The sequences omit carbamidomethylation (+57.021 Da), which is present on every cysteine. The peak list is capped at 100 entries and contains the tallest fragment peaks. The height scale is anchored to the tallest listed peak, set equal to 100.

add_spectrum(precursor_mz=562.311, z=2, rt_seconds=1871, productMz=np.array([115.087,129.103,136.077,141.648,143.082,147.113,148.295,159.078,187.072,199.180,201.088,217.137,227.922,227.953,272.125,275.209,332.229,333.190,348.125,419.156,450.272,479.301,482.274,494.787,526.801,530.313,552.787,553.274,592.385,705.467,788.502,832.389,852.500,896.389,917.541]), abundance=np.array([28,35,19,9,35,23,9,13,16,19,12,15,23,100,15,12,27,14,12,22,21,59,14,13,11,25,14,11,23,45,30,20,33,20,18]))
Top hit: AAEM[Oxidation]LIFGKK
Chance of being right: 95%
Explained intensity: 57%; Neutral mass: 1122.607 Da
Fragment assignments: 479.301 y4 | 705.467 y6 | 143.082 b2 | 129.103 y1-H2O | 852.500 y7 | 788.502 y7-CH4SO | 115.087 a2 | 332.229 y3 | 530.313 precursor-CH4SO++ | 592.385 y5 | 147.113 y1 | 419.156 b4 | 272.125 b3 | 482.274 y8-H2O++ | 275.209 y2 | 201.088 internal AE | 348.125 internal AEM[Oxidation] | 526.801 y9++

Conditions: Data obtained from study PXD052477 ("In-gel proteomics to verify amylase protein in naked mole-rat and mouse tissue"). The study covers Mus musculus and Heterocephalus glaber. Experimental condition: extract: in-gel tryptic digest. Proteins were proteolysed with trypsin. Note that the data were acquired on Orbitrap Exploris 480 with HCD fragmentation.